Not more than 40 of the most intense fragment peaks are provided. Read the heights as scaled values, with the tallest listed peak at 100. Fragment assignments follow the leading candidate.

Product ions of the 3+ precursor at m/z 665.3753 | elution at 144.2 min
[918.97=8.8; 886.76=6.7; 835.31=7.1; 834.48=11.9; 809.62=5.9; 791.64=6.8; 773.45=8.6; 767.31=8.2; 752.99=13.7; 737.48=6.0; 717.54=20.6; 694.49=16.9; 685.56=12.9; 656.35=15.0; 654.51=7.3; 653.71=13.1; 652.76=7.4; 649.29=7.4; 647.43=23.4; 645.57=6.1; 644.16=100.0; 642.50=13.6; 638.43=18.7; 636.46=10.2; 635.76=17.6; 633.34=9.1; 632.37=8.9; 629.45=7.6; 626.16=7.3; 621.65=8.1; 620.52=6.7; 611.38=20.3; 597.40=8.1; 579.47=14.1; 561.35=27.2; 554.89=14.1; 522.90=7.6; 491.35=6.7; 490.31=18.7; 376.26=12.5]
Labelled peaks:
376.26: y1 +K[TMT6plex]
490.31: y2 +N
561.35: y3 +A
773.45: y5 +LV
554.89: b7²⁺
611.38: b8²⁺ +I
717.54: b10²⁺ +LV
752.99: b11²⁺ +A
491.35: y2 M+1
Putative peptide: [TMT6plex]-DRESFPM[Oxidation]ILVANK[TMT6plex]
How sure: 0.98
Elemental formula: C83[13C]8H150N20[15N]2O25S
Calculated mass: 1993.1072 Da
Bond coverage: 5 of 12
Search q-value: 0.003
Taxon: Mus musculus
Measured neutral mass: 1993.104 Da

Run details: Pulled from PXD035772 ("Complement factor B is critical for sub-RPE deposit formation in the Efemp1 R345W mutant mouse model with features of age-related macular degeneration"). Source species: Mus musculus. Enzyme: trypsin. Instrument: Orbitrap Fusion Lumos, CID. Fragment m/z values are accurate only to about 0.5.